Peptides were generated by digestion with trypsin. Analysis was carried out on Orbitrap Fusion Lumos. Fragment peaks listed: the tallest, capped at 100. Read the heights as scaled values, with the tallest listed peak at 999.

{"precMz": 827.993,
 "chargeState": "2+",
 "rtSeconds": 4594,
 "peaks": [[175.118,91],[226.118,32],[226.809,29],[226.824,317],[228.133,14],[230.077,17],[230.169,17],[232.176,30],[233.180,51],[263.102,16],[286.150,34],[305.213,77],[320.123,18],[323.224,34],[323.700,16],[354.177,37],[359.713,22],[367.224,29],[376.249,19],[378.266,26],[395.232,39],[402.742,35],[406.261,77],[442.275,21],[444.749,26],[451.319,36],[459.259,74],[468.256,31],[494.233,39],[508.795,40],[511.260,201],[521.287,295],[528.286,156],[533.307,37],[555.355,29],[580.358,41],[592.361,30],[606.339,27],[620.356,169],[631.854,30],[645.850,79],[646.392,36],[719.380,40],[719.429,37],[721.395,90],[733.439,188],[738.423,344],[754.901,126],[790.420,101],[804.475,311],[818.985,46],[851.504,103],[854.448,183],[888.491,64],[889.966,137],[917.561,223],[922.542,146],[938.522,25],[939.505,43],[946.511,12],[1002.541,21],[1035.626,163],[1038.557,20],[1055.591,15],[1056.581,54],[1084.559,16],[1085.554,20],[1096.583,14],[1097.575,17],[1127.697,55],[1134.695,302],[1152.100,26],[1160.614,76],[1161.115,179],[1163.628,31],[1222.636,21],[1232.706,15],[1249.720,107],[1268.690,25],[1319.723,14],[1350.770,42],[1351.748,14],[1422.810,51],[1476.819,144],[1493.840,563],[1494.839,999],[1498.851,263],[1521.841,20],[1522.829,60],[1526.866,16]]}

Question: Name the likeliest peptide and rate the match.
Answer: [TMTpro]-TDVLALPLPQQR (prob. 99%)

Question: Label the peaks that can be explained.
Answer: [(175.118, "y1+"), (286.150, "y2-NH3+"), (305.213, "intact tag"), (354.177, "int PQQ"), (378.266, "a1+"), (406.261, "b1+"), (511.260, "y4-NH3+"), (521.287, "b2+"), (528.286, "y4+"), (592.361, "a3+"), (620.356, "b3+"), (721.395, "y6-NH3+"), (733.439, "b4+"), (738.423, "y6+"), (804.475, "b5+"), (818.985, "parent-H2O++"), (851.504, "y7+"), (917.561, "b6+"), (922.542, "y8+"), (1035.626, "y9+"), (1127.697, "b8+"), (1134.695, "y10+"), (1249.720, "y11+")]

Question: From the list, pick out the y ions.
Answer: y1, y4, y6, y7, y8, y9, y10 and y11.

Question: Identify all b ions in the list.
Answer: b1, b2, b3, b4, b5, b6 and b8.

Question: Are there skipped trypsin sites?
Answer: No missed sites.